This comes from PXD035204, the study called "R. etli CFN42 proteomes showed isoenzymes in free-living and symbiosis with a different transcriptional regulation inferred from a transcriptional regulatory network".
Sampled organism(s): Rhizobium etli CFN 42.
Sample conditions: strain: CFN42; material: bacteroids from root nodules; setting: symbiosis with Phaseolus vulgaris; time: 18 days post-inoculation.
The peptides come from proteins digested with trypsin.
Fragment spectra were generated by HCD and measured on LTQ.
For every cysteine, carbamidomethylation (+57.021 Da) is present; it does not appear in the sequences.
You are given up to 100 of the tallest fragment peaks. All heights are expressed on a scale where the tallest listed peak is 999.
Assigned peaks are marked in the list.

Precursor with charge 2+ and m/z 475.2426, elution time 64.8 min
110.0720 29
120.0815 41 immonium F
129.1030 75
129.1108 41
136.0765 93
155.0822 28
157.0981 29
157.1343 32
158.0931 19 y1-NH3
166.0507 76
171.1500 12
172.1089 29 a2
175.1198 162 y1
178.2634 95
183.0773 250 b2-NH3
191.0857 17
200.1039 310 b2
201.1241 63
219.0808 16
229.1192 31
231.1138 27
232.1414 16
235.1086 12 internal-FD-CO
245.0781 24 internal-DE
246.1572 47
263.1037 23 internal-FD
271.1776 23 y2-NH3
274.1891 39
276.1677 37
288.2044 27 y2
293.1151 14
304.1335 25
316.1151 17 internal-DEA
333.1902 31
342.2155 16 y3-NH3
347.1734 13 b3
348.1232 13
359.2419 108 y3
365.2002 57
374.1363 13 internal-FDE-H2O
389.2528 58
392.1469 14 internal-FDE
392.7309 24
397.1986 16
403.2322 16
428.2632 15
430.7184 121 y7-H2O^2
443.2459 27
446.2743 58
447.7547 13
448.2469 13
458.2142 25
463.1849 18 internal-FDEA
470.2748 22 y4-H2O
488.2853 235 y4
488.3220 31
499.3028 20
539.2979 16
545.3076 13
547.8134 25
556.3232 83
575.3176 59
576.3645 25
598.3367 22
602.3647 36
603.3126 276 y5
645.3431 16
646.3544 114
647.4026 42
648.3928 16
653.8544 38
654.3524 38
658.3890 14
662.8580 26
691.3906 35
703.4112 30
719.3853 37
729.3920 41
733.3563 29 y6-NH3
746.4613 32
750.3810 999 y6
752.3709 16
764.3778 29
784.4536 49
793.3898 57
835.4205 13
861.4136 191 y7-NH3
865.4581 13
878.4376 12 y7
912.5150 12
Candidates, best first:
1) AQFDEALR (0.99)
Formula: C41H64N12O14 | Precursor mass error: +4.4 ppm | Explained intensity: 58% | Protein match: Sec-independent protein translocase protein TatB (tatB, Q2K969) | Organism: Rhizobium etli